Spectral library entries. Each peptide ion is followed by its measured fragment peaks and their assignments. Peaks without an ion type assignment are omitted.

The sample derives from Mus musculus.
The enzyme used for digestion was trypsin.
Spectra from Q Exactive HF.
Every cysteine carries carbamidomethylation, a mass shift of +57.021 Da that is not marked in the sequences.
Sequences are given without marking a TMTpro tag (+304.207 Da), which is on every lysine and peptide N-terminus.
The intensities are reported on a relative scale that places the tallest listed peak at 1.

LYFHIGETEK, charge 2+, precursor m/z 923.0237
136.076:0.12 immonium Y
305.214:0.93 tag ion
390.303:0.13 a1
418.298:0.31 b1
451.320:1.00 y1
562.352:0.12 y2-H2O
581.362:0.20 b2
663.400:0.19 y3-H2O
728.430:0.20 b3
837.495:0.13 a4
865.489:0.26 b4
867.474:0.19 y5
980.561:0.11 y6
Match confidence: 0.99

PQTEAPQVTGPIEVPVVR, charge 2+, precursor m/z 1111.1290
169.133:0.06 int VP-CO
175.119:0.38 y1
197.128:0.10 int VP
226.118:0.17 int PQ
257.160:0.07 y2-NH3
274.187:0.04 y2
296.196:0.06 int VPV
305.214:0.40 tag ion
325.187:0.07 int PQV
340.186:0.05 int PIE
397.208:0.06 int GPIE
453.282:0.16 y4-NH3
470.308:0.47 y4
502.331:0.14 a2
530.326:0.38 b2
569.377:0.64 y5
603.379:0.08 a3
613.363:0.05 b3-H2O
631.373:0.27 b3
698.419:0.10 y6
732.421:0.18 a4
742.406:0.10 b4-H2O
760.416:0.87 b4
803.458:0.13 a5
831.453:0.89 b5
908.557:0.13 y8
965.578:0.27 y9
1056.565:0.16 b7
1066.625:0.27 y10
1102.620:0.08 precursor-NH3++
1155.632:0.13 b8
1165.694:0.14 y11
1256.680:0.08 b9
1293.753:0.05 y12
1313.698:0.06 b10
1390.805:1.00 y13
1461.843:0.46 y14
1590.884:0.16 y15
1591.889:0.20 y15 M+1
1691.933:0.15 y16
1692.937:0.21 y16 M+1
Match confidence: 0.99

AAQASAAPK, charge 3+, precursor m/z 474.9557
141.066:0.08 int AS-H2O
159.077:0.03 int AS
200.103:0.02 int AQ
274.690:0.37 y2++
305.214:0.20 tag ion
348.256:0.04 a1
376.251:0.53 b1
447.289:1.00 b2
451.320:0.71 y1
547.350:0.06 a3
548.373:0.96 y2
575.347:0.79 b3
618.389:0.03 a4
619.409:0.10 y3
646.385:0.23 b4
715.407:0.34 b5-H2O
733.417:0.12 b5
786.445:0.04 b6-H2O
804.454:0.04 b6
Match confidence: 0.99